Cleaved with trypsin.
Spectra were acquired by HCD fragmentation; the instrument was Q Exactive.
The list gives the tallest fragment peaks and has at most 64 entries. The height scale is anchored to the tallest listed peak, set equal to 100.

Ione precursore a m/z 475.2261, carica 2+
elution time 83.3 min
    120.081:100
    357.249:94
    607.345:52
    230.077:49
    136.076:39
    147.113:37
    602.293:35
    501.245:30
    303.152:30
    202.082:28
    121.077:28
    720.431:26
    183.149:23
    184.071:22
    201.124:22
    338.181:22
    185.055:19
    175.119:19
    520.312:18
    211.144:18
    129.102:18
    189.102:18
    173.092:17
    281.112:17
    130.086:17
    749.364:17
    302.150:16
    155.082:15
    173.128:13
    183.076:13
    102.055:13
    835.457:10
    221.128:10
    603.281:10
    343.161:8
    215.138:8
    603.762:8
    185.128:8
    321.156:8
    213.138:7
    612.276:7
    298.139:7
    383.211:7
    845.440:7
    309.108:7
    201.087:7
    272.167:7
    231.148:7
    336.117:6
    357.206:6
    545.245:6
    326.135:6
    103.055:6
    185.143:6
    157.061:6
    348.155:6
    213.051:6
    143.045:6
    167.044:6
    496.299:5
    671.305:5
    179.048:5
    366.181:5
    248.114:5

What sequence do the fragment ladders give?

The precursor at m/z 475.2261 with charge 2+ has a neutral mass of 948.438 Da.

Stepping through the y ions from the C-terminus, beginning from water plus a proton (19.018):
y1 175.119: +156.101 = R
y2 338.181: +163.062 = Y
y3 501.245: +163.064 = Y
y4 602.293: +101.048 = T
y5 749.364: +147.071 = F
Remaining mass between the last y ion and MH+: 200.08 = possibly A + E

b ions in order from the N-terminus, measured from a proton (1.007):
b2 201.087: +200.080 = possibly A + E
b3 348.155: +147.068 = F

That gives <200.080>FTYYR; these steps do not settle the rest.

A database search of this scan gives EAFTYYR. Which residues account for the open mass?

- EA: calculated 200.080, observed 200.080
Peptide mass: 948.434 Da (calculated).

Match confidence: near certain
Marked peaks: 102.055 = a1, 120.081 = Imm-F, 136.076 = Imm-Y, 173.092 = a2, 175.119 = y1, 183.076 = b2-H2O, 201.087 = b2, 321.156 = y2-NH3, 338.181 = y2, 348.155 = b3, 366.181 = y5-H2O 2+, 501.245 = y3, 602.293 = y4, 749.364 = y5